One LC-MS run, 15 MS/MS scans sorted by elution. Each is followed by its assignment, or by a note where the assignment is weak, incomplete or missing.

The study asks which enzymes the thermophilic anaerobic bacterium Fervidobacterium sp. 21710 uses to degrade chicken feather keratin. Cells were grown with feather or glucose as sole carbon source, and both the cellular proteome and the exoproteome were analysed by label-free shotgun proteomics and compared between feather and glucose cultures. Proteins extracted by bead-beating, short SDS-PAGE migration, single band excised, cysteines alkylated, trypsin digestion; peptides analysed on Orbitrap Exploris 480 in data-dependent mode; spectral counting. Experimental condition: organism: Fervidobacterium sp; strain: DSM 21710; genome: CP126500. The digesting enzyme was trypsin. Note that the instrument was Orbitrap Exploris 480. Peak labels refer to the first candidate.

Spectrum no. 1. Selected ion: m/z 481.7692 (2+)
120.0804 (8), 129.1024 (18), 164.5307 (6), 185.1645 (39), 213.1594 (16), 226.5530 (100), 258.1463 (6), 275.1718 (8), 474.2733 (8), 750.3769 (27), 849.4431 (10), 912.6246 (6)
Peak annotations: y2+ at 275.1718 | y4+ at 474.2733 | y6+ at 750.3769 | y7+ at 849.4431 | b2+ at 213.1594 | y1-H2O+ at 129.1024 | y2-NH3+ at 258.1463 | a2+ at 185.1645 | Imm-F at 120.0804
Candidate: IVFEAQQK (confidence 99%)

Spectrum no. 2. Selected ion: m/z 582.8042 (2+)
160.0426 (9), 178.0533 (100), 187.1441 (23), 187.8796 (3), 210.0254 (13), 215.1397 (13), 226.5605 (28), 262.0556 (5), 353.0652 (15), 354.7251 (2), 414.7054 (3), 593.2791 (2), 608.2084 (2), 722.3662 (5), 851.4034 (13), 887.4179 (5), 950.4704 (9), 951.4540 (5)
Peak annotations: y6+ at 722.3662 | y7+ at 851.4034 | y8+ at 950.4704 | b2+ at 215.1397 | a2+ at 187.1441
Candidate: TLVENGNVYR (confidence 90%)

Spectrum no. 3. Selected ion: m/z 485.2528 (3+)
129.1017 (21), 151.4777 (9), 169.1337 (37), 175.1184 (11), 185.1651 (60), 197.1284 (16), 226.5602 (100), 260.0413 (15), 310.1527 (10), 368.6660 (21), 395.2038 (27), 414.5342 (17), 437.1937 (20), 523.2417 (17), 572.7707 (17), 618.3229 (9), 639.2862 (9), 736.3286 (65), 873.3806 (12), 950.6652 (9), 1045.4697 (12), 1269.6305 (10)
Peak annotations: y1+ at 175.1184 | y3+ at 395.2038 | y6+ at 736.3286 | y6++ at 368.6660 | y7+ at 873.3806 | y7++ at 437.1937 | y9+ at 1045.4697 | y9++ at 523.2417 | y10++ at 572.7707 | y11+++ at 414.5342 | a2+ at 185.1651 | VP-CO internal at 169.1337 | VP internal at 197.1284 | TAH internal at 310.1527
Candidate: LVPVTAHPEDGYR (confidence 99%)

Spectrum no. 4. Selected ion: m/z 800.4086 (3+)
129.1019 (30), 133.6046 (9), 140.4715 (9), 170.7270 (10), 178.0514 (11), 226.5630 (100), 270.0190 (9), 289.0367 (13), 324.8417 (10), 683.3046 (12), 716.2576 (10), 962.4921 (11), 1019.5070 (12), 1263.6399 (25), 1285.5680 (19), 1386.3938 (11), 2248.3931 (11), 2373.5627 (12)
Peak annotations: y8+ at 962.4921 | y9+ at 1019.5070 | y11+ at 1263.6399 | y1-H2O+ at 129.1019
Candidate: M(ox)KLSTM(ox)GNLKPFGPLYENAQK (confidence 60%); alternatively anything else (confidence 40%)

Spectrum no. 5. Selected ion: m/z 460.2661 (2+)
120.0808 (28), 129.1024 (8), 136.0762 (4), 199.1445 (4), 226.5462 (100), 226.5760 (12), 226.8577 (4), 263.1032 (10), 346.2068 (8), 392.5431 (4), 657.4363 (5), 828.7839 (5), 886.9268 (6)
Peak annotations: y3+ at 346.2068 | y6+ at 657.4363 | b2+ at 263.1032 | y1-H2O+ at 129.1024 | Imm-F at 120.0808
Candidate: FDVVLAQK (confidence 90%)

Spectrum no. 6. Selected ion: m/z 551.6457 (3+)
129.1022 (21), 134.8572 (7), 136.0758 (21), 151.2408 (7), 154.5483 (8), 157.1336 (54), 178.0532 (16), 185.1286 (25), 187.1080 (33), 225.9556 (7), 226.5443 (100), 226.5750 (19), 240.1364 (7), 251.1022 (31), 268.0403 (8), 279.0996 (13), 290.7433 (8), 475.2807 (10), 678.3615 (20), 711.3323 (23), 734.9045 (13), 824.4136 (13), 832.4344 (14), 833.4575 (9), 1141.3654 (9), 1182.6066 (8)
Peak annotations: y7+ at 832.4344 | y12++ at 678.3615 | y13++ at 734.9045 | b2+ at 185.1286 | y1-H2O+ at 129.1022 | a2+ at 157.1336
Candidate: ALLTATHLLDEAKEK (confidence 90%)

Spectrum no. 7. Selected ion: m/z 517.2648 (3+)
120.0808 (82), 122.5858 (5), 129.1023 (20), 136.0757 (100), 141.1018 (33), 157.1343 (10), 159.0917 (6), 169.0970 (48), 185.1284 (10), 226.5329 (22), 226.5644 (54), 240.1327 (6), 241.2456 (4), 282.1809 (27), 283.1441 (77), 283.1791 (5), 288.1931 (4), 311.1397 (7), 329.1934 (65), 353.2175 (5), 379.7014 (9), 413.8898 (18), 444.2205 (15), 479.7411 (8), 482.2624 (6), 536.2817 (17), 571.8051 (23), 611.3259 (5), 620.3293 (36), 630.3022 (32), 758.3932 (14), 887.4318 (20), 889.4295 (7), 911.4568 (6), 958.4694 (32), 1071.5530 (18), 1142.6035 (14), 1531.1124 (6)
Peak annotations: y3+ at 329.1934 | y4+ at 444.2205 | y5+ at 630.3022 | y6+ at 758.3932 | y6++ at 379.7014 | y7+ at 887.4318 | y8+ at 958.4694 | y8++ at 479.7411 | y9+ at 1071.5530 | y9++ at 536.2817 | y10+ at 1142.6035 | y10++ at 571.8051 | y11++ at 620.3293 | y11+++ at 413.8898 | b2+ at 311.1397 | y11-H2O++ at 611.3259 | a2+ at 283.1441 | PA-CO internal at 141.1018 | AL-CO internal at 157.1343 | PA internal at 169.0970 | AL internal at 185.1284 | PAL internal at 282.1809 | PALA internal at 353.2175 | PALAE internal at 482.2624 | Imm-F at 120.0808 | Imm-Y at 136.0757 | Imm-W at 159.0917
Candidate: FYPALAEKWDGPR (confidence 99%)

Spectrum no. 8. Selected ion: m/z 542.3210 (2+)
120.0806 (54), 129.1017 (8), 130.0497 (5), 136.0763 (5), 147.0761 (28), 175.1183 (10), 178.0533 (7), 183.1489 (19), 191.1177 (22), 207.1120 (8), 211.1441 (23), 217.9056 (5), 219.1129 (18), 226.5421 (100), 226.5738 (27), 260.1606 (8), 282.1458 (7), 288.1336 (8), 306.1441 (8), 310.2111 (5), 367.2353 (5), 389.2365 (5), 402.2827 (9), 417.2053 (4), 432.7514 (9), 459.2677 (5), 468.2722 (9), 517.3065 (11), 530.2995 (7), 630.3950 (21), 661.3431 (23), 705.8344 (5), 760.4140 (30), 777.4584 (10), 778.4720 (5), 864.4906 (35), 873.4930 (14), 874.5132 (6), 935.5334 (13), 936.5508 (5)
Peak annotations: y1+ at 175.1183 | y4+ at 459.2677 | y5+ at 530.2995 | y6+ at 661.3431 | y7+ at 760.4140 | y8+ at 873.4930 | b2+ at 211.1441 | b8-H2O+ at 777.4584 | a2+ at 183.1489 | PIV internal at 310.2111
Candidate: LPIVMAVANR (confidence 99%)

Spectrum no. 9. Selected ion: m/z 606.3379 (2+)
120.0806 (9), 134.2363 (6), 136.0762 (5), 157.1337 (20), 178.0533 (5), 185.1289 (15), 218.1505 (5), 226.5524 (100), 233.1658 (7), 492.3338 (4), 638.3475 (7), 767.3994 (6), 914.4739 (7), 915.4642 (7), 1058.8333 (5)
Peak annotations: y2+ at 218.1505 | y6+ at 638.3475 | y7+ at 767.3994 | y8+ at 914.4739 | b2+ at 185.1289 | a2+ at 157.1337 | Imm-F at 120.0806 | Imm-Y at 136.0762
Candidate: AILFESGIYAK (confidence 99%)

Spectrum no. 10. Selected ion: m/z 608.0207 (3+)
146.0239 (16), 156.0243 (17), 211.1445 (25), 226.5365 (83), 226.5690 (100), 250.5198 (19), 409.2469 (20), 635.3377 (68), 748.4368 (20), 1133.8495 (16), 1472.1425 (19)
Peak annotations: y3+ at 409.2469 | y5+ at 635.3377 | y6+ at 748.4368 | b2+ at 211.1445
Candidate: IPLVLHGASSVLPEYVK (confidence 90%)

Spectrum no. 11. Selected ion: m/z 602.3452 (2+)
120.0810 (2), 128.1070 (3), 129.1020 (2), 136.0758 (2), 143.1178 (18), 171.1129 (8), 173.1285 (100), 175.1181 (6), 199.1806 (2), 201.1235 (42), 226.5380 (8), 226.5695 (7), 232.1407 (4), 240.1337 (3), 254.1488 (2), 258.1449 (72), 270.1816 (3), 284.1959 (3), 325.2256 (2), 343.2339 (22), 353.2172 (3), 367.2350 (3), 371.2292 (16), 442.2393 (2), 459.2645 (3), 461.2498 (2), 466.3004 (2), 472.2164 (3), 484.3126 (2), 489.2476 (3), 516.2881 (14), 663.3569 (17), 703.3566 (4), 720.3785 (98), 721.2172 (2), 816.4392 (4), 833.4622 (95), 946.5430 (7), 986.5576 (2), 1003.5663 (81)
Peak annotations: y1+ at 175.1181 | y2+ at 232.1407 | y4+ at 459.2645 | y5+ at 516.2881 | y6+ at 663.3569 | y7+ at 720.3785 | y8+ at 833.4622 | y9+ at 946.5430 | y10+ at 1003.5663 | b2+ at 201.1235 | b3+ at 258.1449 | b4+ at 371.2292 | b5+ at 484.3126 | y4-NH3+ at 442.2393 | y7-NH3+ at 703.3566 | y8-NH3+ at 816.4392 | b3-H2O+ at 240.1337 | b4-H2O+ at 353.2172 | b5-H2O+ at 466.3004 | a2+ at 173.1285 | a4+ at 343.2339 | GI-CO internal at 143.1178 | GI internal at 171.1129 | VGI internal at 270.1816 | GII internal at 284.1959 | Imm-F at 120.0810
Candidate: TVGIIGFGNIGR (confidence 99%)

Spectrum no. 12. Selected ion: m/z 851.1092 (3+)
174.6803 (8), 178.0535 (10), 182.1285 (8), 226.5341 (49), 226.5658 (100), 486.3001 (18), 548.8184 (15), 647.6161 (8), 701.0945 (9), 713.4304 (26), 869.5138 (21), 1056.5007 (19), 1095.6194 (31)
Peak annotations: y4+ at 486.3001 | y7+ at 713.4304 | y9+ at 869.5138 | y11+ at 1095.6194 | b10+ at 1056.5007
Candidate: TLGQSHFDGLIEGTPEGVGGIPITR (confidence 60%); alternatively anything else (confidence 40%)

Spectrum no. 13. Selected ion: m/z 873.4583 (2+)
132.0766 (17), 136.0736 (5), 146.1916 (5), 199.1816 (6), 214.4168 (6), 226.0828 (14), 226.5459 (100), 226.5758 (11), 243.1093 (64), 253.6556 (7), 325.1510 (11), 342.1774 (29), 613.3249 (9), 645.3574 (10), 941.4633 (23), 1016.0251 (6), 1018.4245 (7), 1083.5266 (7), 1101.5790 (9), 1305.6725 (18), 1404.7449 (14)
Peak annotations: y6+ at 645.3574 | y12+ at 1305.6725 | y13+ at 1404.7449 | b2+ at 243.1093 | b3+ at 342.1774 | b2-NH3+ at 226.0828 | b3-NH3+ at 325.1510
Candidate: NQVVGFDIDIANELAK (confidence 90%)

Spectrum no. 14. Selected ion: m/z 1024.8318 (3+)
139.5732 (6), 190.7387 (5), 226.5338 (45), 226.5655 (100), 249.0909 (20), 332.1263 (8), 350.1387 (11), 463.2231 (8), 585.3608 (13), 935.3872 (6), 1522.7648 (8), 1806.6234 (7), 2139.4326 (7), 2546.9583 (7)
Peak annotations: y5+ at 585.3608 | y12+ at 1522.7648 | b2+ at 249.0909 | b3+ at 350.1387 | b4+ at 463.2231 | b3-H2O+ at 332.1263
Candidate: TM(ox)TIYYDTLM(ox)TAIVC(cam)SNYWKPIVEK (confidence 60%); alternatively anything else (confidence 40%)

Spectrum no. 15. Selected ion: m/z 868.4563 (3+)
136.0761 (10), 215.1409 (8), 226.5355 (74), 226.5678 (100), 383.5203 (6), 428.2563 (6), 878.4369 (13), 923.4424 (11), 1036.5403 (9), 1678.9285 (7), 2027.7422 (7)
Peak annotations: y8+ at 923.4424 | y9+ at 1036.5403 | b4+ at 428.2563
Candidate: VINTPGANSISVAELTIGLM(ox)IAC(cam)SR (confidence 45%); alternatively VLNTPGANSISVAELTIGLM(ox)IAC(cam)SR (confidence 15%); alternatively anything else (confidence 40%)
I/L variants: identical fragment masses.